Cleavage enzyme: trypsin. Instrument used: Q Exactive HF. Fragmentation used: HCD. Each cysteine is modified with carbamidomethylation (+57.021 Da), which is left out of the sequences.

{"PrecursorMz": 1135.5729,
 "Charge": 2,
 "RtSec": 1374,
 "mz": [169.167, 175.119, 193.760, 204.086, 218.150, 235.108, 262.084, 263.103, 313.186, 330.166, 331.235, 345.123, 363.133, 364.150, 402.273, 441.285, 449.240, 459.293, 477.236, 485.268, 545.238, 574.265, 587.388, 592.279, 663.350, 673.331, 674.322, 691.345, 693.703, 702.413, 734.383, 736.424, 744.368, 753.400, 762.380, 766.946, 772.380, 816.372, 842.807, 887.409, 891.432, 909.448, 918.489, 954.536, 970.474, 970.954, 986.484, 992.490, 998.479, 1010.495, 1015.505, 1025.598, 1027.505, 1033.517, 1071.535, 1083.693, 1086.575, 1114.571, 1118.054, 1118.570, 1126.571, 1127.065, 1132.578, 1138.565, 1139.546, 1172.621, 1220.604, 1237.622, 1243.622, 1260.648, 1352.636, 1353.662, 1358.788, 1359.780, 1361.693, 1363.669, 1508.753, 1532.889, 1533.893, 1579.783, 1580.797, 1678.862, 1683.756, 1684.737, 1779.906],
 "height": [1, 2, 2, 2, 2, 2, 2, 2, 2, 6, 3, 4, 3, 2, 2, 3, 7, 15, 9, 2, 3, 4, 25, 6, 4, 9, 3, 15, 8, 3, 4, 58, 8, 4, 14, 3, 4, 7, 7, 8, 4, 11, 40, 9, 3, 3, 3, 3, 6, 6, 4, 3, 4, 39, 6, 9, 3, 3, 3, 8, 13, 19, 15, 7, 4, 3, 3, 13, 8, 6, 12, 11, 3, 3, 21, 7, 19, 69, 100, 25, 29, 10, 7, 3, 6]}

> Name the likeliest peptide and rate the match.
KTCTTVAFTQVN(+0.98)SEDKGALAK
P(correct): 0.98

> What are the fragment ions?
y(2) 218.150
TC internal 262.084
GALA internal 313.186
y(3) 331.235
TCT-H2O internal 345.123
TCT internal 363.133
y(4) 402.273
y(5) 459.293
b(5)-H2O 574.265
y(6) 587.388
b(5) 592.279
a(6) 663.350
b(6)-H2O 673.331
b(6)-NH3 674.322
b(6) 691.345
y(7) 702.413
a(7) 734.383
b(7)-H2O 744.368
b(7) 762.380
b(8)-H2O 891.432
b(8) 909.448
y(9) 918.489
b(9)-H2O 992.490
b(9) 1010.495
y(10)-H2O 1015.505
y(10) 1033.517
y(20)²⁺ 1071.535
y(11)-H2O 1114.571
precursor-H2O²⁺ 1126.571
precursor-NH3²⁺ 1127.065
y(11) 1132.578
b(10) 1138.565
b(11)-NH3 1220.604
b(11) 1237.622
y(12)-NH3 1243.622
y(12) 1260.648
b(12) 1352.636
y(13) 1361.693
y(14) 1508.753
y(15) 1579.783
y(15) iso1 1580.797
y(16) 1678.862
b(15) 1683.756
y(17) 1779.906

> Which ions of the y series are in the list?
y2, y3, y4, y5, y6, y7, y9, y10, y11, y12, y13, y14, y15, y16, y17 and y20.

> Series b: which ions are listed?
b5, b6, b7, b8, b9, b10, b11, b12 and b15.

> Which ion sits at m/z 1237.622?
m/z 1237.622 is b(11): the first 11 residues (KTCTTVAFTQV), charge 1+.

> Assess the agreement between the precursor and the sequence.
The computed m/z is 1135.5703; the error is therefore +2.3 ppm.